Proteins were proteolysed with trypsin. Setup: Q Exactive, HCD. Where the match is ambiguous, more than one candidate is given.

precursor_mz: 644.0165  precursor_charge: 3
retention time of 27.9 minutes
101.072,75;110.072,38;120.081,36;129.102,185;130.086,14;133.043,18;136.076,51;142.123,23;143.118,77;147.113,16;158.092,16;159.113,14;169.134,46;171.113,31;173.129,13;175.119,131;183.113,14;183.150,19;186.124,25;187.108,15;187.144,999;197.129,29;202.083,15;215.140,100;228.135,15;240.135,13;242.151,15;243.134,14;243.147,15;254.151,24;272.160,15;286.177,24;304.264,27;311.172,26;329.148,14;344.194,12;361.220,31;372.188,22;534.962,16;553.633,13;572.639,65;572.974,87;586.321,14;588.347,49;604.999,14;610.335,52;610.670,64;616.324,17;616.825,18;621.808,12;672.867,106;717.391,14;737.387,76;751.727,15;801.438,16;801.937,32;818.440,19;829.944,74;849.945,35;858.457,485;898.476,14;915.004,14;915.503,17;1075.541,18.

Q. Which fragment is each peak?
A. 175.119 -> y1; 361.220 -> y3; 588.347 -> y5; 717.391 -> y6; 818.440 -> y7; 1075.541 -> y9; 616.324 -> y10^2; 672.867 -> y11^2; 737.387 -> y12^2; 801.438 -> y13^2; 829.944 -> y14^2; 553.633 -> y14^3; 858.457 -> y15^2; 572.639 -> y15^3; 915.004 -> y16^2; 610.335 -> y16^3; 215.140 -> b2; 272.160 -> b3; 586.321 -> b6; 158.092 -> y1-17; 344.194 -> y3-17; 849.945 -> y15-17^2; 197.129 -> b2-18; 254.151 -> b3-18; 311.172 -> b4-18; 187.144 -> a2; 143.118 -> internal LG-28; 159.113 -> internal SV-28; 171.113 -> internal LG; 186.124 -> internal GK; 187.108 -> internal SV; 228.135 -> internal NI; 243.134 -> internal EI; 243.147 -> internal GGK; 372.188 -> internal GGKE; 101.072 -> imm(Q); 572.974 -> y15^3 iso1; 610.670 -> y16^3 iso1; 616.825 -> y10^2 iso1; 915.503 -> y16^2 iso1

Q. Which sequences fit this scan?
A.
* TLGGKEIRQETENISVR (prob. 99%)